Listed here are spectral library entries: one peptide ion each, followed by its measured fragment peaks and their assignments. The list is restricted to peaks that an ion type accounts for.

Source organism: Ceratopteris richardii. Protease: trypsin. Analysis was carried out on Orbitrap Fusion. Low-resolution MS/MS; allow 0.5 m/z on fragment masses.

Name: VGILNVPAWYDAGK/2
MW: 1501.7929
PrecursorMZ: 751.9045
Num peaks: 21
270.30 3 b3
355.20 4 a4
480.27 10 b5-NH3
497.32 3 b5
568.38 4 a6
578.29 3 b6-H2O
579.30 26 b6-NH3
580.34 12 b6-NH3 M+1
596.42 23 b6
597.46 9 b6 M+1
617.57 9 y11 2+
742.87 14 precursor-H2O 2+
907.43 100 y8
908.38 71 y8 M+1
950.56 3 b9
989.34 4 y9-NH3
1006.39 18 y9
1007.45 10 y9 M+1
1113.54 3 b10
1120.47 21 y10
1233.56 6 y11
Confidence: 0.99